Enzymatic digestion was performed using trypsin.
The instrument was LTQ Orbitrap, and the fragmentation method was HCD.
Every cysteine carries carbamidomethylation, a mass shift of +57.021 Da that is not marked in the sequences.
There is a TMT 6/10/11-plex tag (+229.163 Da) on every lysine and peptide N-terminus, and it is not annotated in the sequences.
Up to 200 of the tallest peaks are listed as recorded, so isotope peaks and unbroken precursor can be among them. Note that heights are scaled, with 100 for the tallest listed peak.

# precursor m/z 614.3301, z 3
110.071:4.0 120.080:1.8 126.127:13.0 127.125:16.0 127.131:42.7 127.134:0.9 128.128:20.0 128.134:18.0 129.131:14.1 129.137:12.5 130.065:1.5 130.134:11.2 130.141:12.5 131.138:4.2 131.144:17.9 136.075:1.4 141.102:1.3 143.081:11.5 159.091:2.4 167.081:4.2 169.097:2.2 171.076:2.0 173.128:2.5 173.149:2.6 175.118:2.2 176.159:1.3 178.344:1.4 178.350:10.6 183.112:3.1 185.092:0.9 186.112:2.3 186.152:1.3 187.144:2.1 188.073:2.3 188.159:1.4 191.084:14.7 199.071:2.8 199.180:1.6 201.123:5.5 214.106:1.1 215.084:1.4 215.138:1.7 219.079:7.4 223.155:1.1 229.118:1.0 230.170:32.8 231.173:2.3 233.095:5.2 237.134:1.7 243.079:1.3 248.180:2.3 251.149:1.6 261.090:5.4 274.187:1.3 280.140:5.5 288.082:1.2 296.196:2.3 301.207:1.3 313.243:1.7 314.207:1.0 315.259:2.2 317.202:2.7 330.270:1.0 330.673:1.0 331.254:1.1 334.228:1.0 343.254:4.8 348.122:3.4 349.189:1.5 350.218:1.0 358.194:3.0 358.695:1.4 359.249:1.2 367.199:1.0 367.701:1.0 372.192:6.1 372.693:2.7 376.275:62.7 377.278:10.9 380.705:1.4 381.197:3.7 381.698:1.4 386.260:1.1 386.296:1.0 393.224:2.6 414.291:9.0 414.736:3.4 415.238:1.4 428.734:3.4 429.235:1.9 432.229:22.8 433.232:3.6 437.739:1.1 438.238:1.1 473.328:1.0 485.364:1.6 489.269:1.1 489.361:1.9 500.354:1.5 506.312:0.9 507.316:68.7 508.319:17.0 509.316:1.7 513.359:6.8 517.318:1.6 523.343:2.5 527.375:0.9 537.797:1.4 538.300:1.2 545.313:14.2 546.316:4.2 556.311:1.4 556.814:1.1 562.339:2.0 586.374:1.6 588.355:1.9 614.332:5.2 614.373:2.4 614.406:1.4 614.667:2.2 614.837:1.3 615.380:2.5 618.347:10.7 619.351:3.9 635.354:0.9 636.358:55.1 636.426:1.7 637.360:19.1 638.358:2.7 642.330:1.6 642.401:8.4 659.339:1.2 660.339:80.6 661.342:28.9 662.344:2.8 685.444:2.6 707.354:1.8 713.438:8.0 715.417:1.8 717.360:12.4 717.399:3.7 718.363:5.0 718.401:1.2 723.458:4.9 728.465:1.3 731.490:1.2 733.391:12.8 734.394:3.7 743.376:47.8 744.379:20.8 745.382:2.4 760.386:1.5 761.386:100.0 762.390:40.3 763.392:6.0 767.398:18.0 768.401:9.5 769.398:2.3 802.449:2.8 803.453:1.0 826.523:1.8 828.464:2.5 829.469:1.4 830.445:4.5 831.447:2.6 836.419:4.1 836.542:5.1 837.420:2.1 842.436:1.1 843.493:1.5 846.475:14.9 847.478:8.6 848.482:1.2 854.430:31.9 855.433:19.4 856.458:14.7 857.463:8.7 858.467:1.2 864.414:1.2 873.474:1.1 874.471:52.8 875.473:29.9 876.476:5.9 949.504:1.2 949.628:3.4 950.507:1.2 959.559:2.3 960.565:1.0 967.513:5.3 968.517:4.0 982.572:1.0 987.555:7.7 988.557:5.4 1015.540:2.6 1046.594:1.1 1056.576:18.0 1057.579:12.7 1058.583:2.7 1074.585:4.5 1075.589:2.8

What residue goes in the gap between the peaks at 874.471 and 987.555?
The gap amounts to 113.084; the matching residue is leucine or isoleucine (L/I) at residue mass 113.084.

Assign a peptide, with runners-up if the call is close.
#1 SDLDTLLSMEMK 0.99

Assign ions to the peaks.
mz,ion
126.13,reporter ion
127.13,reporter ion
127.13,reporter ion
127.13,reporter ion
128.13,reporter ion
128.13,reporter ion
129.13,reporter ion
129.14,reporter ion
130.13,reporter ion
130.14,reporter ion
131.14,reporter ion
131.14,reporter ion
173.13,internal-LS-CO
183.11,internal-LS-H2O
187.14,internal-TL-CO
191.08,internal-SM-CO
201.12,internal-LS
215.14,internal-TL
219.08,internal-SM
229.12,internal-DL
230.17,cleaved tag
231.17,cleaved tag M+1
233.10,internal-ME-CO
243.08,internal-ME-H2O
261.09,internal-ME
296.20,internal-LLS-H2O
314.21,internal-LLS
317.20,b(1)
348.12,internal-SME
359.25,y(1)-NH3
376.28,y(1)
377.28,y(1) M+1
432.23,b(2)
433.23,b(2) M+1
507.32,y(2)
508.32,y(2) M+1
517.32,a(3)
545.31,b(3)
546.32,b(3) M+1
614.33,parent+++
614.67,parent+++ M+1
618.35,y(3)-H2O
619.35,y(3)-H2O M+1
636.36,y(3)
637.36,y(3) M+1
642.33,b(4)-H2O
660.34,b(4)
661.34,b(4) M+1
662.34,b(4) M+2
733.39,a(5)
734.39,a(5) M+1
743.38,b(5)-H2O
744.38,b(5)-H2O M+1
745.38,b(5)-H2O M+2
761.39,b(5)
762.39,b(5) M+1
763.39,b(5) M+2
767.40,y(4)
768.40,y(4) M+1
769.40,y(4) M+2
836.42,y(5)-H2O
837.42,y(5)-H2O M+1
846.48,a(6)
847.48,a(6) M+1
848.48,a(6) M+2
854.43,y(5)
855.43,y(5) M+1
856.46,b(6)-H2O
857.46,b(6)-H2O M+1
858.47,b(6)-H2O M+2
874.47,b(6)
875.47,b(6) M+1
876.48,b(6) M+2
949.50,y(6)-H2O
950.51,y(6)-H2O M+1
959.56,a(7)
960.57,a(7) M+1
967.51,y(6)
968.52,y(6) M+1
987.56,b(7)
988.56,b(7) M+1
1046.59,a(8)
1056.58,b(8)-H2O
1057.58,b(8)-H2O M+1
1058.58,b(8)-H2O M+2
1074.59,b(8)
1075.59,b(8) M+1

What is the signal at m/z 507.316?
m/z 507.316 is due to y(2), that is, the last 2 residues (MK), charge 1+.

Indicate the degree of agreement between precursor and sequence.
The calculated m/z is 614.3315, so the error is -2.3 ppm.